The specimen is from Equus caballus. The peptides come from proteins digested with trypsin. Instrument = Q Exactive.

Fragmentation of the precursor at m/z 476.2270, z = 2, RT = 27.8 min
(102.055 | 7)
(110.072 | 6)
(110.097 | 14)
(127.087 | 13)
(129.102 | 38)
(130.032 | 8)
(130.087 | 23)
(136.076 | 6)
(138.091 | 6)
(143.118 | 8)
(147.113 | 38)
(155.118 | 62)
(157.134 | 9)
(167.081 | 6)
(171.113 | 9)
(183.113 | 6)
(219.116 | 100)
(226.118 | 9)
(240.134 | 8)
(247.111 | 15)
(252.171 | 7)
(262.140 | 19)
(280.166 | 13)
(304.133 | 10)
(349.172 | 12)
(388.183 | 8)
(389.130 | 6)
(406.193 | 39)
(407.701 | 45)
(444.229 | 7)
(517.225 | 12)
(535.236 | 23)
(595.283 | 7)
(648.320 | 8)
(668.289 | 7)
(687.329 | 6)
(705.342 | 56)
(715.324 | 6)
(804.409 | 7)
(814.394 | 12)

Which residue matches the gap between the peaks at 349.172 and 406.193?
The difference is 57.021, which corresponds to glycine (G), residue mass 57.021.

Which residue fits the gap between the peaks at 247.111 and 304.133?
Difference 57.022, in line with glycine (G) (residue mass 57.021).

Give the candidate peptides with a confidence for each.
M(ox)VGLEGSDK - 99%

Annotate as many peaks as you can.
immonium E at 102.055, y(1)-H2O at 129.102, y(1)-NH3 at 130.087, internal GL-CO at 143.118, y(1) at 147.113, internal GL at 171.113, b(2)-CH4SO at 183.113, a(2) at 219.116, b(3)-CH4SO at 240.134, b(2) at 247.111, y(2) at 262.140, b(3) at 304.133, y(3) at 349.172, y(4)-H2O at 388.183, internal EGSD at 389.130, y(4) at 406.193, precursor-CH4SO++ at 444.229, y(5)-H2O at 517.225, y(5) at 535.236, y(6) at 648.320, y(7)-H2O at 687.329, y(7) at 705.342, y(8) at 804.409

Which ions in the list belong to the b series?
b2 and b3.

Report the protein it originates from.
Fibrinogen C-terminal domain-containing protein (A0A3Q2HCW6), residues 107 to 115 (not unique: other genes encoding it, 2).